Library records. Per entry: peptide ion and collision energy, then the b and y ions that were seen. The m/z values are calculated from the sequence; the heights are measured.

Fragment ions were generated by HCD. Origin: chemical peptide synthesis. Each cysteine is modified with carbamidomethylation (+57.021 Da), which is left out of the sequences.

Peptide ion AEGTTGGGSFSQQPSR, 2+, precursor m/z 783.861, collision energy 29
```
m_z 175.119; i 88; id y1
m_z 201.087; i 218; id b2
m_z 258.108; i 139; id b3
m_z 359.156; i 177; id b4
m_z 359.204; i 994; id y3
m_z 487.262; i 267; id y4
m_z 554.263; i 78; id y11^2+
m_z 604.786; i 132; id y12^2+
m_z 615.321; i 160; id y5
m_z 683.821; i 82; id y14^2+
m_z 702.353; i 317; id y6
m_z 748.342; i 83; id y15^2+
m_z 849.421; i 264; id y7
m_z 936.453; i 257; id y8
m_z 993.475; i 307; id y9
m_z 1050.496; i 389; id y10
m_z 1107.518; i 1000; id y11
m_z 1208.565; i 709; id y12
m_z 1366.635; i 162; id y14
```

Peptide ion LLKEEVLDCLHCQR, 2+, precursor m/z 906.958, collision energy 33
```
m_z 175.119; i 160; id y1
m_z 227.175; i 102; id b2
m_z 303.178; i 130; id y2
m_z 355.270; i 72; id b3
m_z 463.208; i 398; id y3
m_z 484.313; i 322; id b4
m_z 600.267; i 424; id y4
m_z 600.784; i 39; id y9^2+
m_z 613.356; i 215; id b5
m_z 665.306; i 47; id y10^2+
m_z 712.424; i 201; id b6
m_z 713.351; i 162; id y5
m_z 729.827; i 124; id y11^2+
m_z 793.874; i 879; id y12^2+
m_z 825.508; i 97; id b7
m_z 850.416; i 202; id y13^2+
m_z 873.382; i 796; id y6
m_z 940.535; i 77; id b8
m_z 988.409; i 734; id y7
m_z 1100.566; i 26; id b9
m_z 1101.493; i 1000; id y8
m_z 1200.561; i 542; id y9
m_z 1213.650; i 24; id b10
m_z 1329.604; i 552; id y10
m_z 1350.709; i 63; id b11
m_z 1458.646; i 680; id y11
m_z 1586.741; i 145; id y12
```

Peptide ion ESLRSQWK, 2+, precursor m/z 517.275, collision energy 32
```
m_z 147.113; i 747; id y1
m_z 217.082; i 68; id b2
m_z 333.192; i 382; id y2
m_z 351.182; i 19; id b6^2+
m_z 409.238; i 48; id y6^2+
m_z 444.222; i 102; id b7^2+
m_z 452.754; i 459; id y7^2+
m_z 486.267; i 145; id b4
m_z 548.283; i 154; id y4
m_z 573.299; i 91; id b5
m_z 701.358; i 1000; id b6
m_z 704.384; i 110; id y5
m_z 817.468; i 113; id y6
m_z 887.437; i 644; id b7
m_z 904.500; i 131; id y7
```

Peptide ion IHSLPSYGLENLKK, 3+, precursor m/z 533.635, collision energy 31
```
m_z 147.113; i 253; id y1
m_z 251.150; i 747; id b2
m_z 251.671; i 22; id y4^2+
m_z 274.663; i 82; id b5^2+
m_z 275.208; i 168; id y2
m_z 316.192; i 36; id y5^2+
m_z 318.179; i 35; id b6^2+
m_z 338.182; i 281; id b3
m_z 372.734; i 131; id y6^2+
m_z 388.292; i 74; id y3
m_z 399.711; i 17; id b7^2+
m_z 401.245; i 306; id y7^2+
m_z 428.222; i 83; id b8^2+
m_z 451.266; i 458; id b4
m_z 482.777; i 209; id y8^2+
m_z 484.764; i 20; id b9^2+
m_z 502.335; i 254; id y4
m_z 526.293; i 36; id y9^2+
m_z 548.319; i 19; id b5
m_z 574.819; i 1000; id y10^2+
m_z 606.306; i 23; id b11^2+
m_z 631.377; i 650; id y5
m_z 635.351; i 438; id b6
m_z 674.877; i 180; id y12^2+
m_z 726.896; i 18; id b13^2+
m_z 743.407; i 83; id y13^2+
m_z 744.461; i 213; id y6
m_z 798.414; i 37; id b7
m_z 801.483; i 873; id y7
m_z 855.436; i 232; id b8
m_z 964.546; i 155; id y8
m_z 968.520; i 32; id b9
m_z 1051.578; i 101; id y9
m_z 1148.631; i 155; id y10
m_z 1211.605; i 26; id b11
m_z 1324.690; i 12; id b12
```

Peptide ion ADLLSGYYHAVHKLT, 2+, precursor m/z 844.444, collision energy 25
```
m_z 120.066; i 15; id y1
m_z 233.150; i 231; id y2
m_z 300.155; i 283; id b3
m_z 361.245; i 153; id y3
m_z 413.239; i 66; id b4
m_z 498.303; i 176; id y4
m_z 500.271; i 54; id b5
m_z 557.293; i 14; id b6
m_z 594.812; i 26; id y10^2+
m_z 597.372; i 44; id y5
m_z 664.325; i 20; id b12^2+
m_z 668.409; i 65; id y6
m_z 694.870; i 124; id y12^2+
m_z 751.412; i 236; id y13^2+
m_z 784.915; i 1000; id b14^2+
m_z 805.468; i 88; id y7
m_z 808.925; i 26; id y14^2+
m_z 883.420; i 24; id b8
m_z 968.531; i 78; id y8
m_z 1020.479; i 53; id b9
m_z 1091.516; i 48; id b10
m_z 1131.595; i 38; id y9
m_z 1188.616; i 115; id y10
m_z 1190.584; i 130; id b11
m_z 1275.648; i 189; id y11
m_z 1327.643; i 83; id b12
m_z 1388.732; i 31; id y12
```

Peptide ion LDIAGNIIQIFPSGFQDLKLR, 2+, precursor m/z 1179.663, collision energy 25
```
m_z 175.119; i 202; id y1
m_z 529.382; i 279; id y4
m_z 584.304; i 210; id b6
m_z 697.388; i 449; id b7
m_z 810.472; i 229; id b8
m_z 938.531; i 398; id b9
m_z 973.547; i 240; id y17^2+
m_z 1009.065; i 225; id y18^2+
m_z 1065.607; i 250; id y19^2+
m_z 1160.642; i 1000; id y10
m_z 1307.711; i 835; id y11
m_z 1420.795; i 353; id y12
m_z 1548.853; i 360; id y13
m_z 1661.937; i 490; id y14
```

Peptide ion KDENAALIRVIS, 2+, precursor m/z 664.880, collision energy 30
```
m_z 106.050; i 15; id y1
m_z 219.134; i 55; id y2
m_z 244.129; i 293; id b2
m_z 373.172; i 228; id b3
m_z 428.232; i 12; id b8^2+
m_z 474.303; i 398; id y4
m_z 487.215; i 72; id b4
m_z 506.283; i 511; id b9^2+
m_z 555.817; i 589; id b10^2+
m_z 558.252; i 171; id b5
m_z 587.388; i 430; id y5
m_z 612.359; i 994; id b11^2+
m_z 629.289; i 154; id b6
m_z 700.472; i 590; id y6
m_z 742.373; i 173; id b7
m_z 771.509; i 1000; id y7
m_z 842.546; i 602; id y8
m_z 855.457; i 103; id b8
m_z 956.589; i 546; id y9
m_z 1011.558; i 21; id b9
m_z 1085.631; i 568; id y10
m_z 1110.627; i 60; id b10
m_z 1200.658; i 939; id y11
```

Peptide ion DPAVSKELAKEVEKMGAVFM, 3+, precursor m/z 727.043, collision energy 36
```
m_z 150.058; i 497; id y1
m_z 213.087; i 381; id b2
m_z 284.124; i 1000; id b3
m_z 297.127; i 776; id y2
m_z 364.185; i 2; id b7^2+
m_z 383.193; i 208; id b4
m_z 396.195; i 12; id y3
m_z 420.727; i 4; id b8^2+
m_z 456.245; i 5; id b9^2+
m_z 470.225; i 54; id b5
m_z 506.254; i 12; id y9^2+
m_z 520.293; i 15; id b10^2+
m_z 524.254; i 2; id y5
m_z 584.814; i 39; id b11^2+
m_z 598.320; i 32; id b6
m_z 634.348; i 40; id b12^2+
m_z 634.823; i 20; id y11^2+
m_z 655.294; i 5; id y6
m_z 698.870; i 14; id b13^2+
m_z 726.883; i 7; id y13^2+
m_z 727.362; i 98; id b7
m_z 762.917; i 21; id b14^2+
m_z 783.389; i 22; id y7
m_z 791.404; i 13; id y14^2+
m_z 828.437; i 17; id b15^2+
m_z 840.446; i 26; id b8
m_z 855.452; i 15; id y15^2+
m_z 856.948; i 9; id b16^2+
m_z 892.467; i 50; id b17^2+
m_z 898.968; i 62; id y16^2+
m_z 911.483; i 38; id b9
m_z 912.432; i 33; id y8
m_z 942.001; i 69; id b18^2+
m_z 948.502; i 39; id y17^2+
m_z 984.021; i 35; id y18^2+
m_z 1011.500; i 23; id y9
m_z 1015.535; i 21; id b19^2+
m_z 1039.578; i 5; id b10
m_z 1140.543; i 5; id y10
```

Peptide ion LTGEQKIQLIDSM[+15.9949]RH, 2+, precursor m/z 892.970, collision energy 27
```
m_z 156.077; i 152; id y1
m_z 215.139; i 110; id b2
m_z 312.178; i 109; id y2
m_z 401.203; i 252; id b4
m_z 459.213; i 57; id y3
m_z 529.262; i 307; id b5
m_z 546.245; i 894; id y4
m_z 628.843; i 185; id y10^2+
m_z 657.357; i 480; id b6
m_z 661.272; i 660; id y5
m_z 692.872; i 371; id y11^2+
m_z 757.393; i 90; id y12^2+
m_z 770.441; i 1000; id b7
m_z 774.356; i 520; id y6
m_z 785.904; i 622; id y13^2+
m_z 815.435; i 645; id b14^2+
m_z 836.428; i 440; id y14^2+
m_z 887.440; i 501; id y7
m_z 898.499; i 479; id b8
m_z 1011.583; i 338; id b9
m_z 1015.499; i 932; id y8
m_z 1124.667; i 287; id b10
m_z 1128.583; i 726; id y9
m_z 1239.694; i 475; id b11
m_z 1256.678; i 347; id y10
m_z 1326.726; i 43; id b12
m_z 1384.737; i 96; id y11
```

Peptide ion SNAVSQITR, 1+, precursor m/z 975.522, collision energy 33
```
m_z 175.119; i 924; id y1
m_z 202.082; i 258; id b2
m_z 273.119; i 1000; id b3
m_z 276.167; i 213; id y2
m_z 372.188; i 504; id b4
m_z 389.251; i 149; id y3
m_z 459.220; i 188; id b5
m_z 700.362; i 358; id b7
```

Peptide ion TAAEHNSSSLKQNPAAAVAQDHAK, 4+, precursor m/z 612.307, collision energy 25
```
m_z 147.113; i 43; id y1
m_z 173.092; i 185; id b2
m_z 244.129; i 31; id b3
m_z 299.651; i 36; id y5^2+
m_z 335.169; i 117; id y6^2+
m_z 355.209; i 44; id y3
m_z 384.704; i 174; id y7^2+
m_z 420.222; i 222; id y8^2+
m_z 455.741; i 109; id y9^2+
m_z 456.888; i 103; id b13^3+
m_z 470.236; i 79; id y4
m_z 489.239; i 240; id b14^3+
m_z 510.231; i 62; id b5
m_z 512.918; i 452; id b15^3+
m_z 536.597; i 471; id b16^3+
m_z 539.786; i 63; id y11^2+
m_z 560.276; i 212; id b17^3+
m_z 593.299; i 88; id b18^3+
m_z 598.294; i 337; id y5
m_z 608.318; i 982; id y18^3+
m_z 669.331; i 881; id y6
m_z 684.829; i 1000; id b13^2+
m_z 692.019; i 143; id y20^3+
m_z 743.693; i 66; id b22^3+
m_z 758.712; i 341; id y22^3+
m_z 767.372; i 87; id b23^3+
m_z 768.400; i 375; id y7
m_z 768.874; i 265; id b15^2+
m_z 804.392; i 466; id b16^2+
m_z 839.437; i 278; id y8
m_z 839.911; i 740; id b17^2+
m_z 889.445; i 98; id b18^2+
m_z 910.474; i 377; id y9
m_z 998.454; i 118; id b10
```

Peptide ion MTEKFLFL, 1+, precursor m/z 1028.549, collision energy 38
```
m_z 233.095; i 545; id b2
m_z 362.138; i 224; id b3
m_z 490.233; i 227; id b4
m_z 637.301; i 1000; id b5
m_z 750.385; i 170; id b6
```

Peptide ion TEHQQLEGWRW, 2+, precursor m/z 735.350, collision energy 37
```
m_z 205.097; i 297; id y1
m_z 231.098; i 80; id b2
m_z 361.198; i 174; id y2
m_z 368.156; i 544; id b3
m_z 496.215; i 160; id b4
m_z 547.278; i 158; id y3
m_z 604.299; i 637; id y4
m_z 620.305; i 313; id y9^2+
m_z 624.274; i 148; id b5
m_z 733.342; i 422; id y5
m_z 846.426; i 562; id y6
m_z 974.484; i 917; id y7
m_z 1102.543; i 1000; id y8
m_z 1239.602; i 154; id y9
```

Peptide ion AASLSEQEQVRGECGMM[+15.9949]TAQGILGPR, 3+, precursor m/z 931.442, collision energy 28
```
m_z 143.081; i 159; id b2
m_z 230.114; i 437; id b3
m_z 272.172; i 38; id y2
m_z 329.193; i 287; id y3
m_z 343.198; i 114; id b4
m_z 430.230; i 122; id b5
m_z 442.277; i 143; id y4
m_z 559.272; i 58; id b6
m_z 612.383; i 236; id y6
m_z 687.331; i 42; id b7
m_z 704.331; i 50; id y13^2+
m_z 740.441; i 243; id y7
m_z 811.478; i 279; id y8
m_z 816.373; i 80; id b8
m_z 867.383; i 56; id b16^2+
m_z 875.413; i 502; id y16^2+
m_z 912.526; i 277; id y9
m_z 924.948; i 260; id y17^2+
m_z 988.977; i 316; id y18^2+
m_z 1053.498; i 486; id y19^2+
m_z 1117.527; i 478; id y20^2+
m_z 1182.049; i 439; id y21^2+
m_z 1225.565; i 1000; id y22^2+
m_z 1247.624; i 90; id y12
m_z 1282.107; i 122; id y23^2+
m_z 1325.623; i 205; id y24^2+
m_z 1385.666; i 65; id b13
```